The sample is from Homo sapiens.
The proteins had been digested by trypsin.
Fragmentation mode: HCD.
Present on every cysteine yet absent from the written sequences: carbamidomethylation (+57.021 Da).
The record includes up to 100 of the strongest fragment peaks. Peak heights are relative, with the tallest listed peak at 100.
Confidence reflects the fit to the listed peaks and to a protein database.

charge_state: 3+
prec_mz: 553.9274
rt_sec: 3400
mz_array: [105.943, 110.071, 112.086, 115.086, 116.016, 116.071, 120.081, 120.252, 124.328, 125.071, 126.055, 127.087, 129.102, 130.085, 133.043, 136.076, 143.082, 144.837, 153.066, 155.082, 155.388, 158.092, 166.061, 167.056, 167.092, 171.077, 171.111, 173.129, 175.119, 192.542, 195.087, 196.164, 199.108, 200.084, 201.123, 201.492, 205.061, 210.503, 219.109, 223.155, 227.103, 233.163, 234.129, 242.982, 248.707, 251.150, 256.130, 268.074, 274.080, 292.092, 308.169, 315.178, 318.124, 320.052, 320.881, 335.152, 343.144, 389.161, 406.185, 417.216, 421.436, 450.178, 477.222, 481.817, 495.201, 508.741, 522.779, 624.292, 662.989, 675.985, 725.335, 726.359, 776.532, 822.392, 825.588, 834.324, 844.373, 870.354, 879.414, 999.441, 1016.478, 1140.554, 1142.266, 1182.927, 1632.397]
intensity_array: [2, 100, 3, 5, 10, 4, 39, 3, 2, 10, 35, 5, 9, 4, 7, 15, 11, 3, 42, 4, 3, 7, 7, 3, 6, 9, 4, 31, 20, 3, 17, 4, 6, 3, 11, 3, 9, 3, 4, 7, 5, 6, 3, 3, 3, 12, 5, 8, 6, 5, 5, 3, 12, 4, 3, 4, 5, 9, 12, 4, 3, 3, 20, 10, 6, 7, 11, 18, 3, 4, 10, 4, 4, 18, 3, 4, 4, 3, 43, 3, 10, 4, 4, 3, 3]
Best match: (+42.01)-QCSILHGPTFAACR (prob. 0.99)
Mods: acetylation on the N-terminus | Chemical formula: C70H110N22O21S2 | Calculated mass: 1658.7657 Da | Mass error: -3.2 ppm | Cleavages seen: 10 of 13 | From protein: Mucin-5B (MUC5B, Q9HC84)
Fragment ions: immonium H = 110.071, y(8) = 879.414, immonium F = 120.081, internal SI-CO = 173.129, y(1) = 175.119, y(4) = 477.222, y(7) = 822.392, y(5) = 624.292, y(3)-NH3^2 = 195.087, y(2)-NH3 = 318.124, internal LH = 251.150, y(3) = 406.185, a(1) = 143.082, internal SI = 201.123, y(6) = 725.335, y(9) = 1016.478, b(1) = 171.077, y(3)-NH3 = 389.161, immonium C(cam) = 133.043, internal LH-CO = 223.155, y(9)^2 = 508.741, y(1)-NH3 = 158.092, internal PT = 199.108, internal LHG = 308.169, internal GP-CO = 127.087, internal GPT = 256.130, internal GP = 155.082, internal PTFA = 417.216, internal PT-CO = 171.111, y(2) = 335.152, internal FAAC = 450.178, immonium R-NH3 = 112.086, y(9)-NH3 = 999.441